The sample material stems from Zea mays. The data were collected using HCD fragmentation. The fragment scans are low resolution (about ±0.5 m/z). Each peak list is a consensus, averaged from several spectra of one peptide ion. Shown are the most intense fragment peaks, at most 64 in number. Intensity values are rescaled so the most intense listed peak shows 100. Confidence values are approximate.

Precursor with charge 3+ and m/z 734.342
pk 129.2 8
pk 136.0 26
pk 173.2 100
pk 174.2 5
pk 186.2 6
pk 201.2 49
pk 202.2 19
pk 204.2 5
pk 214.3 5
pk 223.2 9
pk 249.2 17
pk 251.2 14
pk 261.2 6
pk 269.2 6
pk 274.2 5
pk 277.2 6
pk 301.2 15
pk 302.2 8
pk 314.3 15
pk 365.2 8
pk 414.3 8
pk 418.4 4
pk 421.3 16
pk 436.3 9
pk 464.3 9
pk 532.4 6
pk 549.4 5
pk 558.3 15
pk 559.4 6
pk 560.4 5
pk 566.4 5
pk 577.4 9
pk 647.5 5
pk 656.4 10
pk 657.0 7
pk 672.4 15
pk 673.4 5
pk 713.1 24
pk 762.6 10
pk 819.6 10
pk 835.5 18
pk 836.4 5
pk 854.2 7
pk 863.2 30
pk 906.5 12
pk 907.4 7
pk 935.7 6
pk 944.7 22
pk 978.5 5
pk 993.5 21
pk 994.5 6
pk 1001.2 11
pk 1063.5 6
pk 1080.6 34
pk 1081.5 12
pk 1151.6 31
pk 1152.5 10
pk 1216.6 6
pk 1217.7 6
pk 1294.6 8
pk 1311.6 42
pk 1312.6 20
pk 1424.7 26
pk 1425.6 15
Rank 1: SLLYSNVLC[Carbamidomethyl]ASSAYNHC[Carbamidomethyl]GGK
Confidence: firm, 99%
Modifications: carbamidomethylation on C9 and carbamidomethylation on C17; Calculated mass: 2200.0041 Da; Matched intensity: 73%; Backbone bonds with an ion: 17 of 19; Order taken from the database: S1-L2, G19-K20
Peak assignments:
pk 129.2 8 <y1-H2O>
pk 136.0 26 <?>
pk 173.2 100 <a2>
pk 174.2 5 <?>
pk 186.2 6 <y2-H2O>
pk 201.2 49 <b2>
pk 202.2 19 <?>
pk 204.2 5 <y2>
pk 214.3 5 <?>
pk 223.2 9 <?>
pk 249.2 17 <?>
pk 251.2 14 <?>
pk 261.2 6 <y3>
pk 269.2 6 <?>
pk 274.2 5 <?>
pk 277.2 6 <?>
pk 301.2 15 <?>
pk 302.2 8 <?>
pk 314.3 15 <b3>
pk 365.2 8 <?>
pk 414.3 8 <?>
pk 418.4 4 <y7++>
pk 421.3 16 <y4>
pk 436.3 9 <?>
pk 464.3 9 <?>
pk 532.4 6 <?>
pk 549.4 5 <?>
pk 558.3 15 <y5>
pk 559.4 6 <y5 isotope>
pk 560.4 5 <?>
pk 566.4 5 <?>
pk 577.4 9 <?>
pk 647.5 5 <y12-H2O++>
pk 656.4 10 <y12++>
pk 657.0 7 <?>
pk 672.4 15 <y6>
pk 673.4 5 <y6 isotope>
pk 713.1 24 <y13++>
pk 762.6 10 <y14++>
pk 819.6 10 <y15++>
pk 835.5 18 <y7>
pk 836.4 5 <y7 isotope>
pk 854.2 7 <?>
pk 863.2 30 <y16++>
pk 906.5 12 <y8>
pk 907.4 7 <y8 isotope>
pk 935.7 6 <?>
pk 944.7 22 <y17++>
pk 978.5 5 <?>
pk 993.5 21 <y9>
pk 994.5 6 <y9 isotope>
pk 1001.2 11 <y18++>
pk 1063.5 6 <y10-NH3>
pk 1080.6 34 <y10>
pk 1081.5 12 <y10 isotope>
pk 1151.6 31 <y11>
pk 1152.5 10 <y11 isotope>
pk 1216.6 6 <?>
pk 1217.7 6 <?>
pk 1294.6 8 <y12-NH3>
pk 1311.6 42 <y12>
pk 1312.6 20 <y12 isotope>
pk 1424.7 26 <y13>
pk 1425.6 15 <y13 isotope>